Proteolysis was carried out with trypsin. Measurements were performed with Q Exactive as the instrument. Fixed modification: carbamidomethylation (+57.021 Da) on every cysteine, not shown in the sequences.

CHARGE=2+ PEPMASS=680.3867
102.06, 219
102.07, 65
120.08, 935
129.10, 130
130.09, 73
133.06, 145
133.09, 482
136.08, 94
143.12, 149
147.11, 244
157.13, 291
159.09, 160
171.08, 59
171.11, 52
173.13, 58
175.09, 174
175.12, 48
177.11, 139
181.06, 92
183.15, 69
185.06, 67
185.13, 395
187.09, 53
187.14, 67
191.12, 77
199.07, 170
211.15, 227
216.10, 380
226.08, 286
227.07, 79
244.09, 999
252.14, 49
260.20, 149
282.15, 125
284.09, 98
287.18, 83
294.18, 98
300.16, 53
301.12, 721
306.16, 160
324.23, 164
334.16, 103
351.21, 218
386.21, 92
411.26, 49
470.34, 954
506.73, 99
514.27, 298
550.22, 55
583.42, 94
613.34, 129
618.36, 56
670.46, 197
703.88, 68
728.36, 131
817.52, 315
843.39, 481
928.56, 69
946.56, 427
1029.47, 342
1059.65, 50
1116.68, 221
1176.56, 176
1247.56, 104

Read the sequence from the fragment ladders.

Converting the precursor at m/z 680.3867 (2+) to neutral mass gives 1358.759 Da.

Take water plus a proton (19.018) as the start and read the y series from the C-terminus:
y1 147.11: +128.09 = K
y2 260.20: +113.09 = L/I
y4 470.34: +210.14 = possibly L/I + P (order not shown)
y5 583.42: +113.08 = L/I
y6 670.46: +87.04 = S
y7 817.52: +147.06 = F
y8 946.56: +129.04 = E
y9 1059.65: +113.09 = L/I
y10 1116.68: +57.03 = G
Subtract the last y ion from the whole peptide (MH+): 243.09 = possibly D + Q, or E + N, or G + W (order not shown)

Reading from the N-terminal end, the b series starts at a proton (1.007):
b2 244.09: +243.08 = possibly D + Q, or E + N, or G + W (order not shown)
b3 301.12: +57.03 = G

Partial sequence: <gap 243.08>GLEFSL<gap 210.14>LK. Each L may be isoleucine.

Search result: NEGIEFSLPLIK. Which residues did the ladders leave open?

The gap of 243.08 is NE, calculated 243.086.
The gap of 210.14 is PL, calculated 210.137.
Calculated mass 1358.745 Da; observed 1358.759 Da.

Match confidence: 99%
Fragment matches:
* 102.06 = imm. E
* 120.08 = imm. F
* 129.10 = y1-H2O
* 130.09 = y1-NH3
* 143.12 = int(GI-CO)
* 147.11 = y1
* 171.11 = int(GI)
* 183.15 = int(LP-CO)
* 211.15 = int(LP)
* 216.10 = a2
* 226.08 = b2-H2O
* 227.07 = b2-NH3
* 244.09 = b2
* 260.20 = y2
* 282.15 = int(EGI-H2O)
* 284.09 = b3-NH3
* 300.16 = int(EGI)
* 301.12 = b3
* 324.23 = int(LPL)
* 411.26 = int(SLPL)
* 470.34 = y4
* 583.42 = y5
* 670.46 = y6
* 817.52 = y7
* 928.56 = y8-H2O
* 946.56 = y8
* 1059.65 = y9
* 1116.68 = y10
Likely co-fragmented peptide: IAFWDDVYGFK, 2+, precursor 680.84. Ions: b2 185.13, y2 294.18, y3 351.21, y4 514.27, y5 613.34, y6 728.36, y7 843.39, y8 1029.47